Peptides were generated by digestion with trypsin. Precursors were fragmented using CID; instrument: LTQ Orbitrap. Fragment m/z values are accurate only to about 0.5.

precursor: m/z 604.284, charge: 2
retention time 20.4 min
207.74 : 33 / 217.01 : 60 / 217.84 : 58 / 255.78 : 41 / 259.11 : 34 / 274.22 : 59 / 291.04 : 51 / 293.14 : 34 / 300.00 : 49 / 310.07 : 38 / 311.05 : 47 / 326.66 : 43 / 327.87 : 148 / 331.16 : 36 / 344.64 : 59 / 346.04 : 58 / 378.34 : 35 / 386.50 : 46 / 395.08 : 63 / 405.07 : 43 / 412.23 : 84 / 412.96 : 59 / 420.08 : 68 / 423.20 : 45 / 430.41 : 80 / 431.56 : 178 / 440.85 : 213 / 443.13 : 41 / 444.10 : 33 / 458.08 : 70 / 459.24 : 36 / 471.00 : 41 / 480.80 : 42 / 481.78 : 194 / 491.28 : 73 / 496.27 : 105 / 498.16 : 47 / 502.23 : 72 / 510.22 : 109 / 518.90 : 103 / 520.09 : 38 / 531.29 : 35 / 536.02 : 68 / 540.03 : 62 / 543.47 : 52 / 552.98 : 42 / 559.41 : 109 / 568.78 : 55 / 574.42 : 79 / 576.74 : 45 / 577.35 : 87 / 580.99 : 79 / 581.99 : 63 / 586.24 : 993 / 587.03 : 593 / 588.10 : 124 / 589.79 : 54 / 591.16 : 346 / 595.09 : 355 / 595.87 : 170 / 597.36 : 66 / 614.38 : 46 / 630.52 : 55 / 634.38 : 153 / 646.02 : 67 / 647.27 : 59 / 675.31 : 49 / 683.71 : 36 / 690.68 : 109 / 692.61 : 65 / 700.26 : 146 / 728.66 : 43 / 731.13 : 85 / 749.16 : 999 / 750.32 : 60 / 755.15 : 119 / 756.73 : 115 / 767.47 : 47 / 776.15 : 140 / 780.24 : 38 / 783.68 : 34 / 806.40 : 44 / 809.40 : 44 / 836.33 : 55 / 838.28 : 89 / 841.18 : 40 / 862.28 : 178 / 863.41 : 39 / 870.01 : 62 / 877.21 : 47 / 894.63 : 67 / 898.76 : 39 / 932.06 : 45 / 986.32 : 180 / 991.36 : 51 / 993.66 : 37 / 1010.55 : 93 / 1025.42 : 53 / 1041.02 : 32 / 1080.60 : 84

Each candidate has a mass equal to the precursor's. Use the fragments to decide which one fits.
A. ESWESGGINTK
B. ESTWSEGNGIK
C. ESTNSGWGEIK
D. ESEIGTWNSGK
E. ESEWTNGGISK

The answer is D.

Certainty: 99%
Assigned peaks:
mz,ion
291.04,y3
405.07,y4
591.16,y5
749.16,y7
862.28,y8
431.56,y8²⁺
991.36,y9
496.27,y9²⁺
217.01,b2
346.04,b3
327.87,b3-H2O
498.16,b5-H2O
986.32,b9-H2O
595.09,parent-H2O²⁺
750.32,y7 isotope
863.41,y8 isotope